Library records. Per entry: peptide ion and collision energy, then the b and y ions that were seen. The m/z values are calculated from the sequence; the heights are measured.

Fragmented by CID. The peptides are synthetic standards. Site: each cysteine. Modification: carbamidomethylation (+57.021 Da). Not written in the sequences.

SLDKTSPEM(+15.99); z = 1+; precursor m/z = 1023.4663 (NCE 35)
316.1503 2 b3+
392.1486 28 y3+
444.2453 10 b4+
479.1806 22 y4+
545.2930 23 b5+
580.2283 7 y5+
632.3250 100 b6+
708.3232 18 y6+
729.3777 4 b7+
823.3502 19 y7+
858.4203 45 b8+

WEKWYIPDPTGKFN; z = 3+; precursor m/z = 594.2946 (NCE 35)
316.1292 3 b2+
332.1767 21 y6++
438.2165 100 y8++
444.2242 2 b3+
453.7291 15 b6++
465.2456 3 y4+
494.7585 5 y9++
502.2554 4 b7++
559.7689 11 b8++
566.2933 12 y5+
576.2902 12 y10++
663.3461 33 y6+
733.3774 12 y12++
778.3730 6 y7+
793.3668 6 b5+
797.8986 3 y13++
824.9116 4 b13++
875.4258 20 y8+
906.4509 53 b6+
1118.5305 6 b8+

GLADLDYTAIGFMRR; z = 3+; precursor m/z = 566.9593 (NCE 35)
171.1128 1 b2+
242.1499 1 b3+
470.2609 2 b5+
615.3084 5 y10++
671.8505 5 y11++
729.3639 13 y12++
764.8824 100 y13++

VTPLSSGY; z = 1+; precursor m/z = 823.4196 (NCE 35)
298.1761 2 b3+
411.2602 3 b4+
413.1667 2 y4+
498.2922 3 b5+
585.3243 5 b6+
623.3035 100 y6+
642.3457 13 b7+
724.3512 1 y7+

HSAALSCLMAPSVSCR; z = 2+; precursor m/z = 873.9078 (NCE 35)
296.1353 1 b3+
367.1725 5 b4+
422.1816 9 y3+
480.2565 11 b5+
521.2501 2 y4+
567.2885 5 b6+
608.2820 3 y5+
705.3348 100 y6+
706.8367 7 b14++
727.3192 6 b7+
761.8624 1 y14++
776.3719 56 y7+
805.3784 2 y15++
840.4033 20 b8+
907.4124 34 y8+
971.4437 41 b9+
1020.4965 17 y9+
1042.4808 81 b10+
1139.5336 2 b11+
1180.5271 24 y10+
1226.5657 2 b12+
1267.5592 52 y11+
1325.6340 10 b13+
1380.6432 17 y12+
1412.6661 1 b14+
1451.6803 15 y13+
1522.7174 24 y14+
1572.6968 2 b15+
1609.7495 6 y15+